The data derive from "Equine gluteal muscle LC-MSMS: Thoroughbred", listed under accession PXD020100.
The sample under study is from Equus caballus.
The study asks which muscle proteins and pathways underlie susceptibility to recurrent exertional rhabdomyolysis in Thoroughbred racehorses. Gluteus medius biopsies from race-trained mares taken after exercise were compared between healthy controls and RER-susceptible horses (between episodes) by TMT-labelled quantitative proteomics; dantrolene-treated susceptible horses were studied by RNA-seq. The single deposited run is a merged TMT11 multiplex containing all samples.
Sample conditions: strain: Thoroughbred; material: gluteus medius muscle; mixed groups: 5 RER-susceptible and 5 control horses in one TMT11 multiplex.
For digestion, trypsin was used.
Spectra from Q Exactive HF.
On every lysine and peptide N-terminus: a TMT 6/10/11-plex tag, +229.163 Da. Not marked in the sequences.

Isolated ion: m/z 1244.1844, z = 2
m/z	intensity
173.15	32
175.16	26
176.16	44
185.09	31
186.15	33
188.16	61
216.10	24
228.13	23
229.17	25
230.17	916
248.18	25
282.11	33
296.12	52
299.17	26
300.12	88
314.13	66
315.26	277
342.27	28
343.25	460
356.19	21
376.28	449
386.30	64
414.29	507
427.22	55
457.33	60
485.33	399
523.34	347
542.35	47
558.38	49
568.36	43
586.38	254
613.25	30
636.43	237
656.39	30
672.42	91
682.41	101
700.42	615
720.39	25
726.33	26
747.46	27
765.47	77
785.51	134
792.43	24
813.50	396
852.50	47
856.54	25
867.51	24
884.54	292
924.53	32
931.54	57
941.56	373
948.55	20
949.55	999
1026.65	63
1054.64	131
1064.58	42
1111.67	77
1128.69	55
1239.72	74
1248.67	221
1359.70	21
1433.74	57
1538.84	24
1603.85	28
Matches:
- IAATNLAGIGQPSDPSELFK 99%
Formula: C106[13C]8H185N25[15N]2O34 | Explained intensity: 94% | Cleavages seen: 18 of 19 | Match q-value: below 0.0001 | Protein match: Myomesin 2 (MYOM2, F7AS17) | Position in protein: 785-804 | Protein's organism: Equus caballus | Neutral mass: 2486.354 Da
Assigned peaks:
173.15	32	?
175.16	26	?
176.16	44	?
185.09	31	int(PS)
186.15	33	?
188.16	61	?
216.10	24	int(TN)
228.13	23	int(NL)
229.17	25	?
230.17	916	intact tag
248.18	25	?
282.11	33	int(PSD-H2O)
296.12	52	int(PSE-H2O)
299.17	26	int(NLA)
300.12	88	int(PSD)
314.13	66	int(PSE)
315.26	277	a1
342.27	28	?
343.25	460	b1
356.19	21	int(NLAG)
376.28	449	y1
386.30	64	a2
414.29	507	b2
427.22	55	int(PSEL)
457.33	60	a3
485.33	399	b3
523.34	347	y2
542.35	47	?
558.38	49	a4
568.36	43	b4-H2O
586.38	254	b4
613.25	30	int(PSDPSE)
636.43	237	y3
656.39	30	?
672.42	91	a5
682.41	101	b5-H2O
700.42	615	b5
720.39	25	?
726.33	26	?
747.46	27	y4-H2O
765.47	77	y4
785.51	134	a6
792.43	24	?
813.50	396	b6
852.50	47	y5
856.54	25	a7
867.51	24	b7-NH3
884.54	292	b7
924.53	32	b8-NH3
931.54	57	y6-H2O
941.56	373	b8
948.55	20	?
949.55	999	y6
1026.65	63	a9
1054.64	131	b9
1064.58	42	y7
1111.67	77	b10
1128.69	55	?
1239.72	74	b11
1248.67	221	y9
1359.70	21	y10-NH3
1433.74	57	y11
1538.84	24	b14
1603.85	28	y13